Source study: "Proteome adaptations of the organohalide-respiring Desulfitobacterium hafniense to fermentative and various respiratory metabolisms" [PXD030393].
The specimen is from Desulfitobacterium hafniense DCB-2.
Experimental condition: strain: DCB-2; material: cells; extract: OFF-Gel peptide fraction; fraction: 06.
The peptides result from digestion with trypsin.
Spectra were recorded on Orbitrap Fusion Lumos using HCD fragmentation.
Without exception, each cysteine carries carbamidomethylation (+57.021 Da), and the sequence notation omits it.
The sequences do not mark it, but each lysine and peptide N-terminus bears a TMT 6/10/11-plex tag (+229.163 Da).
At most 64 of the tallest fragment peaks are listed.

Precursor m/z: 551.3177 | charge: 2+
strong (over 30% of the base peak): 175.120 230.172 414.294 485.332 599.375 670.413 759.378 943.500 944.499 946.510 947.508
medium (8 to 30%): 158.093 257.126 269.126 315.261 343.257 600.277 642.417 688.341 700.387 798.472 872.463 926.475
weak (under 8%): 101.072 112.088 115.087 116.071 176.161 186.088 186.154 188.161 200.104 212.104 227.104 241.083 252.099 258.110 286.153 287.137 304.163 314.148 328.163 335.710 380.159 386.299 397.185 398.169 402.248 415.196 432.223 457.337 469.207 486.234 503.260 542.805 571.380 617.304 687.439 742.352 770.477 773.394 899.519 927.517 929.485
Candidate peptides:
* LAANAQER: 0.99
Formula: C43[13C]4H81N14[15N]O15; Monoisotopic mass: 1100.6141 Da; Explained intensity: 58%; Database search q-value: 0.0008; Organism: Desulfitobacterium hafniense; Precursor neutral mass: 1100.621 Da; Order not fixed by the main ion series: none
Labelled peaks: 101.07 is imm Q, 112.09 is imm R-NH3, 158.09 is y1-NH3, 175.12 is y1, 186.09 is AN internal, 200.10 is AQ internal, 230.17 is tag ion, 257.13 is AAN internal, 258.11 is QE internal, 286.15 is y2-H2O, 287.14 is y2-NH3, 304.16 is y2, 314.15 is NAQ internal, 315.26 is a1, 328.16 is AANA internal, 343.26 is b1, 386.30 is a2, 414.29 is b2, 415.20 is y3-NH3, 432.22 is y3, 457.34 is a3, 485.33 is b3, 486.23 is y4-NH3, 503.26 is y4, 542.81 is prec-NH3++, 571.38 is a4, 599.38 is b4, 600.28 is y5-NH3, 617.30 is y5, 642.42 is a5, 670.41 is b5, 688.34 is y6, 742.35 is y7-NH3, 759.38 is y7, 770.48 is a6, 798.47 is b6, 899.52 is a7, 927.52 is b7